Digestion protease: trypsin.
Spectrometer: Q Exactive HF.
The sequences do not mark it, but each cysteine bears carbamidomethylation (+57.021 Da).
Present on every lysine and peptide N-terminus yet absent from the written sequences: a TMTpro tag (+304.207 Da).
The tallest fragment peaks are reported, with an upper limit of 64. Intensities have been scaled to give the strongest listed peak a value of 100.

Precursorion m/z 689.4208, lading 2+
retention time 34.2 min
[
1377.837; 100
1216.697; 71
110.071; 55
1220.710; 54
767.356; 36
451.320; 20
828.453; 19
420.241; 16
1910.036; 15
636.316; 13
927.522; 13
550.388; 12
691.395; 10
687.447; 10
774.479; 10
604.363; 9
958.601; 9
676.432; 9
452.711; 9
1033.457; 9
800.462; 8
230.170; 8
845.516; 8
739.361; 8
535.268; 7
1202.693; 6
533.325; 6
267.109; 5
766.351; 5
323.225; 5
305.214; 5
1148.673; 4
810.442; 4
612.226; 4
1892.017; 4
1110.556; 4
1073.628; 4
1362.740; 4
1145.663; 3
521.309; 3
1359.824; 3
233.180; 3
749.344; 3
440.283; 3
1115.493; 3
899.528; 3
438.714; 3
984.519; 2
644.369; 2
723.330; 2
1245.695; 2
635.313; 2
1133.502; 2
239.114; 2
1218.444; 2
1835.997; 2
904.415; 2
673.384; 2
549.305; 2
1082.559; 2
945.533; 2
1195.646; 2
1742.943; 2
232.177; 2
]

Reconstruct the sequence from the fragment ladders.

The neutral mass is 1376.827 Da for the 2+ precursor at m/z 689.4208.

y series | from C-terminus | start H2O + H+ (19.018):
y1 451.320: +432.302 = K(+304.21)
y2 550.388: +99.068 = V
y3 687.447: +137.059 = H
y4 774.479: +87.032 = S
y5 845.516: +71.037 = A
y6 958.601: +113.085 = L/I
MH+ minus the last y ion: 419.23 = D with the terminal +304.21

From a start of one proton (1.007), the b ions read from the N-terminal end:
b1 420.241: +419.234 = D with the terminal +304.21
b2 533.325: +113.084 = L/I
b3 604.363: +71.038 = A
b4 691.395: +87.032 = S
b5 828.453: +137.058 = H
b6 927.522: +99.069 = V
The gap from the last b ion to the whole peptide (MH+, less water) is 432.30, which corresponds to K(+304.21)

The matched sequence, DIASHVK, has a theoretical mass of 1376.827 Da. The masses do not tell L from I, so that choice is not read from the ladders.

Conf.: firm, 99%
Fragment annotation:
- 110.071: imm. H
- 305.214: whole tag
- 420.241: b(1)
- 451.320: y(1)
- 533.325: b(2)
- 550.388: y(2)
- 604.363: b(3)
- 673.384: b(4)-H2O
- 687.447: y(3)
- 691.395: b(4)
- 774.479: y(4)
- 800.462: a(5)
- 810.442: b(5)-H2O
- 828.453: b(5)
- 845.516: y(5)
- 899.528: a(6)
- 927.522: b(6)
- 958.601: y(6)
- 1377.837: p